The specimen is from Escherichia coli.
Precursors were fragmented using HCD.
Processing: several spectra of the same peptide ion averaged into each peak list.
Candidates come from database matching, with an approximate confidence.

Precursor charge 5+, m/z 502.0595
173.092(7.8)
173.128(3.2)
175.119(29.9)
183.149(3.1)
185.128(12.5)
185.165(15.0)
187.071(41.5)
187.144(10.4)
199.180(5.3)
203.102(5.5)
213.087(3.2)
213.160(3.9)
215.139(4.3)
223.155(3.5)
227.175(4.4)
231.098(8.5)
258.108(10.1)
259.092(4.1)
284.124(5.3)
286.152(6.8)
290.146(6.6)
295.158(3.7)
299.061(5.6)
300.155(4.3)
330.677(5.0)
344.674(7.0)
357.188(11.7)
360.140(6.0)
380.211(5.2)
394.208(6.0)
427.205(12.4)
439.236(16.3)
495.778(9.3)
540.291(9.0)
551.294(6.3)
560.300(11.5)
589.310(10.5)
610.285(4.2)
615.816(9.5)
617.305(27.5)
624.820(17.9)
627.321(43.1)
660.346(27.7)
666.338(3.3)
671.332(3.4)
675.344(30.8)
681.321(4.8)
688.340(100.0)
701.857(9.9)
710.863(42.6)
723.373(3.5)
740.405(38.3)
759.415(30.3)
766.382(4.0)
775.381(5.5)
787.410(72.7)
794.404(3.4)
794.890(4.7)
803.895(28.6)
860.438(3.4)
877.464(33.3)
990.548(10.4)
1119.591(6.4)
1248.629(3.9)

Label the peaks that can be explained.
ion	m/z
internal AT	173.092
y1	175.119
internal VI-CO	185.165
internal GE	187.071
internal TE-CO	203.102
internal TE-H2O	213.087
internal VI	213.160
internal TE	231.098
internal GEA	258.108
internal EE	259.092
b2	286.152
y2	290.146
internal IGE	300.155
b6++	344.674
b3	357.188
internal TEE	360.140
b7++	394.208
y3	427.205
y7++	439.236
y8++	495.778
y4	540.291
y9-H2O++	551.294
y9++	560.300
a5	589.310
y10-H2O++	615.816
b5	617.305
y10++	624.820
y5	627.321
a6	660.346
y11-H2O++	666.338
y11++	675.344
b6	688.340
y12-H2O++	701.857
y12++	710.863
y6-NH3	723.373
y6	740.405
a7	759.415
y13-H2O++	766.382
y13++	775.381
b7	787.410
y14-H2O++	794.890
y14++	803.895
y15++	860.438
y7	877.464
y8	990.548
y9	1119.591
y10	1248.629

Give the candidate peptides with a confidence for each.
ERAPYAVIGEATEELHLSLHDR (confident, 99%)